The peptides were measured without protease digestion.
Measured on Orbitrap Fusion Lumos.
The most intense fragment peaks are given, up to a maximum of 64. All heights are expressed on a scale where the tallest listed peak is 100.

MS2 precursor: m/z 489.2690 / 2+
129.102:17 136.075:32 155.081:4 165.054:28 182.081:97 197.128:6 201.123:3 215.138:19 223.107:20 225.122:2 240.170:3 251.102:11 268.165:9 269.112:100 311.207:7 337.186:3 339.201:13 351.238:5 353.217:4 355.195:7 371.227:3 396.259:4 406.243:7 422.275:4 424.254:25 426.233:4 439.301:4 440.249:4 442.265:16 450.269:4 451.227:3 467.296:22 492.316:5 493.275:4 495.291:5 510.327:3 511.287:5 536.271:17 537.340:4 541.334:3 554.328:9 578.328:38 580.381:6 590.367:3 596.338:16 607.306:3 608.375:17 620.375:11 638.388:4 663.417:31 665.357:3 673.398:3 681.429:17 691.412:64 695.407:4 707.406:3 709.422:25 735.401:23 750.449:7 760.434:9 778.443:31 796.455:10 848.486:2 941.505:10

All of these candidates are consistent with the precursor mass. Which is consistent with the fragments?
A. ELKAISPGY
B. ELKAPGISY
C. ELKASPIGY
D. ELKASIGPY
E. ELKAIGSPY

B, i.e. ELKAPGISY.

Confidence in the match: 0.99
Marked peaks:
| m/z | ion |
|---|---|
| 182.08 | y1 |
| 269.11 | y2 |
| 536.27 | y5 |
| 607.31 | y6 |
| 735.40 | y7 |
| 848.49 | y8 |
| 371.23 | b3 |
| 442.27 | b4 |
| 596.34 | b6 |
| 709.42 | b7 |
| 796.46 | b8 |
| 251.10 | y2-H2O |
| 225.12 | b2-H2O |
| 353.22 | b3-H2O |
| 424.25 | b4-H2O |
| 578.33 | b6-H2O |
| 691.41 | b7-H2O |
| 778.44 | b8-H2O |
| 215.14 | a2 |
| 681.43 | a7 |
| 155.08 | int PG |
| 201.12 | int IS |
| 268.17 | int PGI |
| 339.20 | int APGI |
| 355.20 | int PGIS |
| 136.08 | imm. Y |